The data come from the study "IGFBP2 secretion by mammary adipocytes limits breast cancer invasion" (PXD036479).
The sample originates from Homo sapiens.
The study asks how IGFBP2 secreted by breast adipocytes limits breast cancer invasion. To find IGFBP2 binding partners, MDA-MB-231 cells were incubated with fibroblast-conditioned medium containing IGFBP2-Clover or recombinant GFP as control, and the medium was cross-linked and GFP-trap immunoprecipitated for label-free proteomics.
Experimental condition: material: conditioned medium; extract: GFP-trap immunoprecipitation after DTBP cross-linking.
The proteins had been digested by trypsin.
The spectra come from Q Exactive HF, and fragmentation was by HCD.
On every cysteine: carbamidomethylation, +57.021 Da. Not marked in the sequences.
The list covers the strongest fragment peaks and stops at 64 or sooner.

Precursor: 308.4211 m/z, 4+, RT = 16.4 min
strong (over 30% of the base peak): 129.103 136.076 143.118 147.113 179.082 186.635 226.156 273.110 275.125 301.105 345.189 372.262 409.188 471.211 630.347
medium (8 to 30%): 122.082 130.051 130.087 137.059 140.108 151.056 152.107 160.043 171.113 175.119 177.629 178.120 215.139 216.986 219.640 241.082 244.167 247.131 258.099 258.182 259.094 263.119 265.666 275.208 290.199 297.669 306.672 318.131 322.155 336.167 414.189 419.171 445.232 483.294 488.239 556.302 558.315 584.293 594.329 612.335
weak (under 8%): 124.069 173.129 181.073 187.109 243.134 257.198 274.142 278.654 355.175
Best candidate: (carb)-HHLGLEEPKK (85%) / other (15%)
Modifications: carbamylation on the N-terminus | Monoisotopic mass: 1229.6517 Da | Error: +2.9 ppm | Intensity explained: 28% | Protein: Insulin-like growth factor-binding protein 2 (IGFBP2, P18065) | Protein's organism: Homo sapiens | Observed mass: 1229.655 Da
Annotation: 129.103 y1-H2O, 186.635 y3++, 372.262 y3, 147.113 y1, 630.347 y5, 318.131 b2, 275.208 y2, 130.087 y1-NH3, 483.294 y4-H2O, 488.239 b4, 178.120 y3-NH3++, 612.335 y5-H2O, 306.672 y5-H2O++, 258.182 y2-NH3, 257.198 y2-H2O, 181.073 b1